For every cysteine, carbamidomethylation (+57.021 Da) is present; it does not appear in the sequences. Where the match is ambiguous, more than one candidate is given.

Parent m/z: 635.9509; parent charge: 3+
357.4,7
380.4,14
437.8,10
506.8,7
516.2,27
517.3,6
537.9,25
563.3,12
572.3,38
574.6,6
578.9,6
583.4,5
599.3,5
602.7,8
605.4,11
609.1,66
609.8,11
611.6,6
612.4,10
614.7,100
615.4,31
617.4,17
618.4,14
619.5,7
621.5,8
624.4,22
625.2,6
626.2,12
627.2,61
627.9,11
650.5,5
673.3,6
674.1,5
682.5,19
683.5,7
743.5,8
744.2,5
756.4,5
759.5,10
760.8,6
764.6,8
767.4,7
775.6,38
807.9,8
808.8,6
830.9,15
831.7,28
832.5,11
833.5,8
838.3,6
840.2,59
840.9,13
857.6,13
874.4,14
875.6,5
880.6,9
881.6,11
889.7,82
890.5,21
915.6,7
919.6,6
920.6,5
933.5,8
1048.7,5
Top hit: KVEWSSDTVDNEHM(+15.99)GR
Confidence in the match: almost certain, 99%
Modifications: oxidation on M14; Elemental formula: C78H120N24O30S; Calculated monoisotopic mass: 1904.8323 Da; Backbone bonds with an ion: 10 of 15; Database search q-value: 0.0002; Species: Mus musculus; Precursor neutral mass: 1904.831 Da; Order taken from the database: S5-D7, N11-E12, M14-R16
Interpreted peaks: b3 at 357.4; y6^2+ at 380.4; y7^2+ at 437.8; y4 at 516.2; y4 13C at 517.3; y9^2+ at 537.9; b5-H2O at 612.4; y12^2+ at 682.5; y6 at 759.5; b13^2+ at 764.6; y13^2+ at 775.6; y14-H2O^2+ at 830.9; y14^2+ at 840.2; b15-H2O^2+ at 857.6; y7 at 874.4; y7 13C at 875.6; y15-H2O^2+ at 880.6; y15^2+ at 889.7; b8 at 933.5

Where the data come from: The sample derives from Mus musculus. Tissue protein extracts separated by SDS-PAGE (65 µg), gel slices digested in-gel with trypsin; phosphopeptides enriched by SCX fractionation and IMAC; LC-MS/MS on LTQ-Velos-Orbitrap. Sample details: run type: fraction series; material: brain; extract: whole proteome, in-gel tryptic digest; fraction: 11. The protease used was trypsin. For these spectra the fragmentation method was CID. MS2 resolution: low (0.5 m/z tolerance).